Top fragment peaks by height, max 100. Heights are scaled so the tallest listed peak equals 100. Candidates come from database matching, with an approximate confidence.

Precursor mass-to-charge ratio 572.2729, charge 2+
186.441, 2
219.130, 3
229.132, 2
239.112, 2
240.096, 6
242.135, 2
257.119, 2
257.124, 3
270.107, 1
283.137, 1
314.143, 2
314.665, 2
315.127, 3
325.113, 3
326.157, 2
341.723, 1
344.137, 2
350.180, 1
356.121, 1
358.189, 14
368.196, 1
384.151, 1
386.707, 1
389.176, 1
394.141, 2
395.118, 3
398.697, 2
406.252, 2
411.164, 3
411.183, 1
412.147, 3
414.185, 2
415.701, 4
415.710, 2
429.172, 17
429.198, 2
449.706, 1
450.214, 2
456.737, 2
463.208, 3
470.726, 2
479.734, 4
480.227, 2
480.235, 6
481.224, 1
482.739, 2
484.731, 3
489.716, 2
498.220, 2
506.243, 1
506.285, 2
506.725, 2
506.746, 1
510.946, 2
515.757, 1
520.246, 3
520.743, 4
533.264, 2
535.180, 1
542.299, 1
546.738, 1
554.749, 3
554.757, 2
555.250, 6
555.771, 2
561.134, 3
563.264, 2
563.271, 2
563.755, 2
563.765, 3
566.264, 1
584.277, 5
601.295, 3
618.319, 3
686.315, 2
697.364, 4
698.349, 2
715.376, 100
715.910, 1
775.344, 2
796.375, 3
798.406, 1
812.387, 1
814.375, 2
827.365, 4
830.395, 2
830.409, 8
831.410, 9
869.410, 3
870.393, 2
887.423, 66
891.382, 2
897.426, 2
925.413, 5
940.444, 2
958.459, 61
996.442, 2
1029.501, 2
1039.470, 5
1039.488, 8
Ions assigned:
y2 219.130
y5 618.319
y6 715.376
y6++ 358.189
y7 830.395
y7++ 415.701
y8 887.423
y9 958.459
y9++ 479.734
y10 1029.501
b3 257.124
b4 314.143
b5 429.172
b8 796.375
b9 925.413
b9++ 463.208
b10++ 506.725
y5-NH3 601.295
y6-H2O 697.364
y6-NH3 698.349
y7-H2O 812.387
y8-H2O 869.410
y8-NH3 870.393
y9-H2O 940.444
y9-H2O++ 470.726
y10-H2O++ 506.243
y10-NH3++ 506.746
b3-H2O 239.112
b3-NH3 240.096
b5-H2O 411.164
b5-NH3 412.147
b10-NH3++ 498.220
a3 229.132
parent-H2O++ 563.264
parent-NH3++ 563.765
int GDP 270.107
int AAGD 315.127
int GDPN 384.151
int PNRES 584.277
Interpretation: NAAGDPNRESL (prob. 0.99)
Modified residues: none; Bonds covered: 9 of 10; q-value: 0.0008; Observed mass: 1142.531 Da

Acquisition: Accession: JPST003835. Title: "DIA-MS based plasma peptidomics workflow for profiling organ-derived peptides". Derived from Mus musculus. Sample conditions: material: pancreas; extract: endogenous peptide extract. Digestion protocol: none (no protease). For these measurements the instrument was timsTOF HT.